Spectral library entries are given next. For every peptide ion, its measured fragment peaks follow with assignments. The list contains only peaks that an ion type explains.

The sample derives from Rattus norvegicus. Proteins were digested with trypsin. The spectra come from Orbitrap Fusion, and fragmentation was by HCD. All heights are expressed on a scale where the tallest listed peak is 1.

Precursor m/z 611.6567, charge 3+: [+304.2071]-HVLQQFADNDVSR
120.081 [0.09] <imm F>
175.119 [0.11] <y1>
221.640 [0.27] <b1(2+)>
242.150 [0.06] <int. LQ>
245.124 [0.04] <y2-NH3>
262.151 [0.06] <y2>
271.174 [0.24] <b2(2+)>
305.214 [0.05] <cleaved tag>
327.717 [0.10] <b3(2+)>
345.104 [0.04] <int. DND>
361.219 [0.24] <y3>
391.746 [0.18] <b4(2+)>
414.278 [0.19] <a1>
416.141 [0.05] <int. ADND>
442.273 [1.00] <b1>
455.775 [0.08] <b5(2+)>
476.246 [0.04] <y4>
513.347 [0.08] <a2>
541.342 [0.48] <b2>
573.262 [0.03] <y5-NH3>
590.289 [0.29] <y5>
654.426 [0.22] <b3>
705.316 [0.14] <y6>
776.353 [0.24] <y7>
782.484 [0.06] <b4>
923.422 [0.22] <y8>
1033.470 [0.04] <y9-H2O>
1034.454 [0.08] <y9-NH3>
1051.479 [0.07] <y9>
1162.513 [0.06] <y10-NH3>
1179.539 [0.04] <y10>
Certainty: almost certain, 99%